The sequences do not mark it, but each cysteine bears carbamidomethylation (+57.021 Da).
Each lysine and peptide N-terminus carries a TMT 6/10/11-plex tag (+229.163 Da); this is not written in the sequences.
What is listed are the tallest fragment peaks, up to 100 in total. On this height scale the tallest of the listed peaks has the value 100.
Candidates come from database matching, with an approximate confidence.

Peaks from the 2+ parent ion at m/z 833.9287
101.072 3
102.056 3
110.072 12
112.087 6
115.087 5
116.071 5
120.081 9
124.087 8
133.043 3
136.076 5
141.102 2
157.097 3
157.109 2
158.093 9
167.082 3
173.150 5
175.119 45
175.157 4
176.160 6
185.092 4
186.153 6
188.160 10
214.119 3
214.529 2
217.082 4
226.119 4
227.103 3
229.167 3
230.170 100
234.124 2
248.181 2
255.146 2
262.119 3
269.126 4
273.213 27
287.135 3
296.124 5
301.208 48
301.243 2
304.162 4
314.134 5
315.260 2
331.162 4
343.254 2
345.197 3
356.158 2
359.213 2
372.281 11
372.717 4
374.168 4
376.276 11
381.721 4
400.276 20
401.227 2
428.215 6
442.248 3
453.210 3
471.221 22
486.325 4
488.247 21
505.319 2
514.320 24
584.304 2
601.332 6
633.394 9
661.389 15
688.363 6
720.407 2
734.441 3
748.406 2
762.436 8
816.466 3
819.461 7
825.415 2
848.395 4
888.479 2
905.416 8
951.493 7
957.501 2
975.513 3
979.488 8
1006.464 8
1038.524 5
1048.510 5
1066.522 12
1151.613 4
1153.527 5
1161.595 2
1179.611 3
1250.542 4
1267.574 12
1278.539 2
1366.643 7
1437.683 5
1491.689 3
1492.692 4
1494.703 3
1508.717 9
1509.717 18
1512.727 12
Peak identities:
immonium E: 102.056
immonium R-NH3: 112.087
immonium F: 120.081
immonium C(cam): 133.043
int PS-CO: 157.097
y1-H2O: 157.109
y1-NH3: 158.093
int PS-H2O: 167.082
y1: 175.119
int PS: 185.092
int VN: 214.119
int SE: 217.082
tag ion: 230.170
int NF-CO: 234.124
int NF: 262.119
a1: 273.213
y2-NH3: 287.135
int PSE-H2O: 296.124
b1: 301.208
y2: 304.162
int PSE: 314.134
a2: 372.281
y3-NH3: 374.168
b2: 400.276
y8 2+: 453.210
y4-NH3: 471.221
a3: 486.325
y4: 488.247
b3: 514.320
y5-NH3: 584.304
y5: 601.332
a4: 633.394
b4: 661.389
y6: 688.363
a5: 734.441
b5: 762.436
b6: 819.461
precursor-NH3 2+: 825.415
y7: 848.395
y8: 905.416
a7: 951.493
b7: 979.488
y9: 1006.464
a8: 1038.524
b8-H2O: 1048.510
b8: 1066.522
a9: 1151.613
y10: 1153.527
b9-H2O: 1161.595
b9: 1179.611
y11-NH3: 1250.542
y11: 1267.574
y12: 1366.643
First choice: AVNFTGCSLPSER (near certain)
Elemental formula: C68[13C]4H116N19[15N]O23S; Calculated mass: 1665.8347 Da; Explained intensity: 73%; Bond coverage: 11 of 12; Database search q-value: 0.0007; Source protein: Cardiomyopathy-associated protein 5 (Cmya5, Q70KF4); Termini: one end was not made by the enzyme; Stretches of unproven order: P10-S11

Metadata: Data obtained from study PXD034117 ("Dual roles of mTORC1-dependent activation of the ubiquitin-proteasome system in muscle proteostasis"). Sample source (organism): Mus musculus. Recorded for this sample: material: skeletal muscle. Digestion: trypsin. Which instrument? Q Exactive HF.